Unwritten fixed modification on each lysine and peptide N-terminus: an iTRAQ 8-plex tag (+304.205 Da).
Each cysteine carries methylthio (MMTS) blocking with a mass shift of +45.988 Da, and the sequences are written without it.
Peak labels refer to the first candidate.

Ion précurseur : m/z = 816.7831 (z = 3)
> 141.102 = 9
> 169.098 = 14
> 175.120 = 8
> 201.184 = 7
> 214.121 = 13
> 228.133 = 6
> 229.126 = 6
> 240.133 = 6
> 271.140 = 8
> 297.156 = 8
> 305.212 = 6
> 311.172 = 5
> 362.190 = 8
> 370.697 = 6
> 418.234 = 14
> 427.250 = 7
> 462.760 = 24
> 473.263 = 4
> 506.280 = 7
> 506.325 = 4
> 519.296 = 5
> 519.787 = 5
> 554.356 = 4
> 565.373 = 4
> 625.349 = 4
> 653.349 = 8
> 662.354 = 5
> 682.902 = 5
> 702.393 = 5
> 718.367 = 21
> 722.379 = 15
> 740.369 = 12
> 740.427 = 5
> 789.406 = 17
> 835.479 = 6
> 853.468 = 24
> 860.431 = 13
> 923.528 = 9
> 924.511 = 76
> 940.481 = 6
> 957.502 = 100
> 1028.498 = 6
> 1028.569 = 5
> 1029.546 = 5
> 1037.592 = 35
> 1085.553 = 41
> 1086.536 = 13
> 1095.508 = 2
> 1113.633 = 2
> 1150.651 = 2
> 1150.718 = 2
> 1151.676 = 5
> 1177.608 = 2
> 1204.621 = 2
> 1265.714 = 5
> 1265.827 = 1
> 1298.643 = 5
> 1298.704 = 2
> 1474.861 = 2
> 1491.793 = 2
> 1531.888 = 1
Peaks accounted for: y1 +R at 175.120; y7 at 718.367; y8 +A at 789.406; y9 +A at 860.431; y10 +P at 957.502; y12 +GA at 1085.553; y14 +NV at 1298.643; b2 +SN at 506.280; b3 +F at 653.349; b5 +SL at 853.468; b6 +A at 924.511; b7 +I at 1037.592; y10-NH3 at 940.481; b4-H2O at 722.379; a3 at 625.349; internal AP-CO at 141.102; internal AP at 169.098; internal LN at 228.133; internal APA at 240.133; internal NVG at 271.140; internal GAPA at 297.156; internal APAA at 311.172; intact tag at 305.212
Rank 1: SNFSLAILNVGAPAAGMNAAVR
Match confidence: 0.99
Matched intensity: 67%
Bonds covered: 12 of 21
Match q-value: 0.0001
From protein: ATP-dependent 6-phosphofructokinase, liver type (PFKL, P17858)
Position in protein: 398-419
Precursor neutral mass: 2447.327 Da

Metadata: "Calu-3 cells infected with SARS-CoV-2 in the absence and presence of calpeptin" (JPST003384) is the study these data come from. Species: Homo sapiens. Recorded for this sample: strain: Calu-3; material: cells. Proteolytic enzyme: trypsin. Instrument | TripleTOF 5600.